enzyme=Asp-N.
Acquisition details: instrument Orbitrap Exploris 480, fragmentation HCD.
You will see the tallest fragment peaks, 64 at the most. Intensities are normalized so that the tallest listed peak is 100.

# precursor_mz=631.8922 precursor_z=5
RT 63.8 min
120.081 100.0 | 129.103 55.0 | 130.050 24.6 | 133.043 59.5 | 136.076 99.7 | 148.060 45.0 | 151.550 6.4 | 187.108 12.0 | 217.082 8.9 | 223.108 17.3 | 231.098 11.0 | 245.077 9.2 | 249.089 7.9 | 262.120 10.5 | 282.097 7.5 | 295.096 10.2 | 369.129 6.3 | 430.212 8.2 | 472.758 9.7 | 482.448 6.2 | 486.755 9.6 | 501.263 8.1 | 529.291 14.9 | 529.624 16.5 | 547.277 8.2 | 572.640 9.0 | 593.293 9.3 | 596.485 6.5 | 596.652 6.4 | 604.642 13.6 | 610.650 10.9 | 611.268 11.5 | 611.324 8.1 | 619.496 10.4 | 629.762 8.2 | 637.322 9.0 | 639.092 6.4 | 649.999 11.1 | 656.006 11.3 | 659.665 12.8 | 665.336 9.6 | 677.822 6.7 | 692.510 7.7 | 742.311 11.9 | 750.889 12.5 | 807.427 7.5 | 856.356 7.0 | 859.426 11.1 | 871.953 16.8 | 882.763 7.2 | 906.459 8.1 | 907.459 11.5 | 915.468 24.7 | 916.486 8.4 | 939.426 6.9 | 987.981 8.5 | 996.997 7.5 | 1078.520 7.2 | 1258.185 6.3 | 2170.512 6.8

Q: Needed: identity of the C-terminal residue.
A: Glutamate, E.

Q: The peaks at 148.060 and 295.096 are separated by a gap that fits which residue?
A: The gap comes to 147.036. The residue that fits is methionine (M) with oxidation, residue mass 147.035.

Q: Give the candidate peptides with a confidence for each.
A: DEKQKETIQSKNALESYC[Carbamidomethyl]FNMKSTM[Oxidation]E - 98%

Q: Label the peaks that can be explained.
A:
  120.081 Imm-F
  130.050 y1-18
  133.043 Imm-C(cam)
  136.076 Imm-Y
  148.060 y1
  217.082 a2
  231.098 y2-64
  245.077 b2
  249.089 internal-TM[Oxidation]
  262.120 internal-FN
  295.096 y2
  430.212 b7^2
  486.755 b8^2
  547.277 y5-64
  610.650 b16^3
  611.268 y5
  742.311 y6
  750.889 b13^2
  807.427 b14^2
  856.356 y7
  859.426 b7
  871.953 b15^2
  906.459 b16-18^2
  915.468 b16^2
  939.426 y8-64
  996.997 b17^2